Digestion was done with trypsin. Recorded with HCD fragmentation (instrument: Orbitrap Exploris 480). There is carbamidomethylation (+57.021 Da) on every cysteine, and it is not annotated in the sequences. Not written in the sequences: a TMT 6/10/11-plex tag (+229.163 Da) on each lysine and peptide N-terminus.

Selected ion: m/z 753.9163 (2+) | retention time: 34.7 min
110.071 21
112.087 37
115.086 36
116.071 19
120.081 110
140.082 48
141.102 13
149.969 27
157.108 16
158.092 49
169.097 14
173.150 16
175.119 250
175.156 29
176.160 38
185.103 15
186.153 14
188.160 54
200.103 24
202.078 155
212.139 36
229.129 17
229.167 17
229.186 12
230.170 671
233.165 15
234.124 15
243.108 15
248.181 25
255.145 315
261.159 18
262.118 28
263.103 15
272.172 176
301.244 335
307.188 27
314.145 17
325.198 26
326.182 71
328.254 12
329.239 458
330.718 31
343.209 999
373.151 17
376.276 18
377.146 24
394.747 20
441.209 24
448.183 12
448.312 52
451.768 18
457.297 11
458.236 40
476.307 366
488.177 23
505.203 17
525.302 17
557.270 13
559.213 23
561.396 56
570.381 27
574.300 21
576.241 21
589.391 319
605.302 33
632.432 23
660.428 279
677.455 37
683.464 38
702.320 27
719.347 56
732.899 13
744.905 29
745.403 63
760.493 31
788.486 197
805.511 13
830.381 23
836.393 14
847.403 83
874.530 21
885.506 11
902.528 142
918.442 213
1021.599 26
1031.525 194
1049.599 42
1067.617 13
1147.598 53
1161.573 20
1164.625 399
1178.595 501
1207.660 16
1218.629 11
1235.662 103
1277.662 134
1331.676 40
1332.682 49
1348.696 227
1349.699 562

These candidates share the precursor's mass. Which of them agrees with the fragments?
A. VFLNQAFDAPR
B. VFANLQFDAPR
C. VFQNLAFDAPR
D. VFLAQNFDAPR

Answer: D
In terms of matched b and y ions, the counts are 15 for A, 13 for B, 13 for C and 19 for D.

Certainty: very strong
Matched peaks: 175.119 y1, 272.172 y2, 343.209 y3, 458.236 y4, 605.302 y5, 719.347 y6, 847.403 y7, 918.442 y8, 1031.525 y9, 1178.595 y10, 329.239 b1, 476.307 b2, 589.391 b3, 660.428 b4, 788.486 b5, 902.528 b6, 1049.599 b7, 1164.625 b8, 1235.662 b9, 157.108 y1-H2O, 158.092 y1-NH3, 255.145 y2-NH3, 325.198 y3-H2O, 326.182 y3-NH3, 441.209 y4-NH3, 702.320 y6-NH3, 830.381 y7-NH3, 1161.573 y10-NH3, 885.506 b6-NH3, 1147.598 b8-NH3, 1218.629 b9-NH3, 301.244 a1, 448.312 a2, 561.396 a3, 632.432 a4, 760.493 a5, 874.530 a6, 1021.599 a7, 1207.660 a9, 744.905 precursor-H2O++, 745.403 precursor-NH3++, 141.102 internal-AP-CO, 169.097 internal-AP, 200.103 internal-AQ, 233.165 internal-FL-CO, 234.124 internal-NF-CO, 243.108 internal-QN, 261.159 internal-FL, 262.118 internal-NF, 263.103 internal-FD, 314.145 internal-AQN, 377.146 internal-NFD, 448.183 internal-NFDA, 505.203 internal-QNFD, 112.087 R-NH3 immonium, 120.081 F immonium, 230.170 intact tag